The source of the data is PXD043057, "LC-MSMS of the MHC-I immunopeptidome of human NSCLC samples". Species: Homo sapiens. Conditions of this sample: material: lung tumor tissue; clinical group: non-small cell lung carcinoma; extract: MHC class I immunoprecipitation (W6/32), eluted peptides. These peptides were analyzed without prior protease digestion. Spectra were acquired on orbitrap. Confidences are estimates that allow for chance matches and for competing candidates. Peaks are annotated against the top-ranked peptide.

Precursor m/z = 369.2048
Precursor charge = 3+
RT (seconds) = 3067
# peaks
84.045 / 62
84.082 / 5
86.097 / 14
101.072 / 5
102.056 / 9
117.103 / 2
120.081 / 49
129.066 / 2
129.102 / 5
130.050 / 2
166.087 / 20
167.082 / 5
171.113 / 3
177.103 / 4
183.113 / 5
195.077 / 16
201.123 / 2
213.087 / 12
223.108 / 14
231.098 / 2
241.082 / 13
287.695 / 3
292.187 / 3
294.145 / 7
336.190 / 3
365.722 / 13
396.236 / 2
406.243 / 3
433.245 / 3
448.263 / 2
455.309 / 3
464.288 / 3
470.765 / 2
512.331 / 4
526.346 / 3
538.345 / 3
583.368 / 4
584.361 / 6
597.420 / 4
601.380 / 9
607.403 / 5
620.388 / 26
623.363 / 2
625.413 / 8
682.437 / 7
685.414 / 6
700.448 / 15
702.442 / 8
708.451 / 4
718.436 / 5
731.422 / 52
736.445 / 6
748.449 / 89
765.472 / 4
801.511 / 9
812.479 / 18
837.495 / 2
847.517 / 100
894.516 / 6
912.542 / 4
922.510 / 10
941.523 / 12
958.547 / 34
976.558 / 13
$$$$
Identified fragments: {"y1": 166.087, "y2": 223.108, "y3": 336.190, "y4": 464.288, "y5": 620.388, "y6": 748.449, "y7": 847.517, "y8": 976.558, "b8++": 470.765, "y6-NH3": 731.422, "y8-H2O": 958.547, "b2-H2O": 241.082, "b7-H2O++": 433.245, "b8-H2O": 922.510, "a1": 102.056, "a2": 231.098, "LG internal": 171.113, "RKLG internal": 455.309, "VQRK internal": 512.331, "QRKL internal": 526.346, "immonium E-H2O": 84.045, "immonium K-NH3": 84.082, "immonium L/I": 86.097, "immonium Q": 101.072, "immonium F": 120.081}
Peptide matches:
* EEVQRKLGF (very high)
PTMs: none
Chemical formula: C49H80N14O15
Backbone bonds with an ion: 8 of 8
Precursor neutral mass: 1104.593 Da